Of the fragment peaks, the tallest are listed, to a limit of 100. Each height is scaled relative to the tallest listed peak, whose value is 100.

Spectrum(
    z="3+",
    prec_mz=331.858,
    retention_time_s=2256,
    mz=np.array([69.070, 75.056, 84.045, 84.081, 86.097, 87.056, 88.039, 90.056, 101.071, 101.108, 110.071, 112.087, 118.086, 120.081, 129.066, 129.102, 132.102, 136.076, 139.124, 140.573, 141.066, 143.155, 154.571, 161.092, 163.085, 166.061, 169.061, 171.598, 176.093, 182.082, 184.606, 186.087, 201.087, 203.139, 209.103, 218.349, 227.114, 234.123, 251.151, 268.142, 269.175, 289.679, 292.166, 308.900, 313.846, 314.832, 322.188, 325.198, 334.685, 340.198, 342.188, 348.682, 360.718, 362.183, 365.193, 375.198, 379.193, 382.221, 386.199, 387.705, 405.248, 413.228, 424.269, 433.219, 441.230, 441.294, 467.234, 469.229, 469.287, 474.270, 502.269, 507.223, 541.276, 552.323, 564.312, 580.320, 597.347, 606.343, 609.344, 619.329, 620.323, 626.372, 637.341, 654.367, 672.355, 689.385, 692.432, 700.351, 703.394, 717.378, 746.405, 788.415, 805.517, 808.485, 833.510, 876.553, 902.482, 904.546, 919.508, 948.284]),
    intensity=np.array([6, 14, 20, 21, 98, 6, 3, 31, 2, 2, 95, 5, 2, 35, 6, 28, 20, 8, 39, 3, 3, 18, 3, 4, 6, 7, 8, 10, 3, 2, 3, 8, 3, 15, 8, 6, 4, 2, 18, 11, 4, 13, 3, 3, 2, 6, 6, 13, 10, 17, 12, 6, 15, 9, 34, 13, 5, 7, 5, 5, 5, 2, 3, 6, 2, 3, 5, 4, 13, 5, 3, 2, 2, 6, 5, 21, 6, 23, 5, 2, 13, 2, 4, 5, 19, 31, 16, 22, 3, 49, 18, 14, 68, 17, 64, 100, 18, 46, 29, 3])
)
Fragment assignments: 132.10 y1; 203.14 y2; 340.20 y3; 808.49 y7; 186.09 b2; 342.19 b3; 171.60 b3 2+; 413.23 b4; 654.37 b6; 322.19 y3-H2O; 564.31 y5-NH3; 919.51 y8-NH3; 169.06 b2-NH3; 163.09 b3-NH3 2+; 637.34 b6-NH3; 387.71 b7-NH3 2+; 626.37 a6; 469.29 internal RAQI; 84.05 immonium Q-NH3; 86.10 immonium L/I; 101.07 immonium Q; 110.07 immonium H; 112.09 immonium R-NH3
Matches: {"GQRAQIHAL": "99%"}
PTMs: none
Formula: C42H72N16O12
Theoretical neutral mass: 992.5516 Da
Intensity explained: 28%
Bond coverage: 6 of 8
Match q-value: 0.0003
From protein: DNA ligase 1 (LIG1, P18858)
Taxon: Homo sapiens
Order not shown by the fragments: G1-Q2, Q5-I6

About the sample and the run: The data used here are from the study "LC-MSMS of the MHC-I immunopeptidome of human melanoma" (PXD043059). The sample is from Homo sapiens. Conditions of this sample: extract: MHC class I immunoprecipitated peptides. Sample preparation did not include digestion with a protease. Instrument of acquisition: orbitrap.